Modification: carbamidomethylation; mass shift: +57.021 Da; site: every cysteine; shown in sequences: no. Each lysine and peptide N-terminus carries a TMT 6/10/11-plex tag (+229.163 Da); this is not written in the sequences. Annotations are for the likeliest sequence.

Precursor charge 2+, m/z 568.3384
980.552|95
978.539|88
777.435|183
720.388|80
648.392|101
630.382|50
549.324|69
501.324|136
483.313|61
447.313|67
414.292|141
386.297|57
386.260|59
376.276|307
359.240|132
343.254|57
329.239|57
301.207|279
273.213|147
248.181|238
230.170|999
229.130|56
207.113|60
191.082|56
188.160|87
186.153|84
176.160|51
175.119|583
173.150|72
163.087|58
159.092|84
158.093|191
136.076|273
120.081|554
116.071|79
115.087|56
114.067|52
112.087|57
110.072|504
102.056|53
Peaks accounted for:
| m/z | ion |
|---|---|
| 175.12 | y1 +R |
| 359.24 | y3 +LA |
| 301.21 | b1 +A |
| 414.29 | b2 +I |
| 501.32 | b3 +S |
| 648.39 | b4 +F |
| 777.44 | b5 +E |
| 158.09 | y1-17 |
| 229.13 | y2-17 |
| 483.31 | b3-18 |
| 630.38 | b4-18 |
| 273.21 | a1 |
| 386.30 | a2 |
| 102.06 | imm(E) |
| 112.09 | imm(R-17) |
| 120.08 | imm(F) |
| 230.17 | cleaved tag |
Putative peptide: AISFELAR (confidence 0.99)
Mods: only the fixed ones
Monoisotopic mass: 1134.6600 Da
Error: +2.0 ppm
Cleavages seen: 6 of 7
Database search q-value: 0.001
Observed mass: 1134.662 Da

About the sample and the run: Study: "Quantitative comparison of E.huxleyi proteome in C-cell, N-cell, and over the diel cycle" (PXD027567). Origin (species): Emiliania huxleyi. Cells sonicated in SDS buffer, FASP/on-filter tryptic digest, TMT labelling, C18 desalting; nanoLC (EASY-nLC 1000, C18, 4 h gradient) on Q Exactive HF. The peptides result from digestion with trypsin. Acquisition: HCD on Q Exactive HF.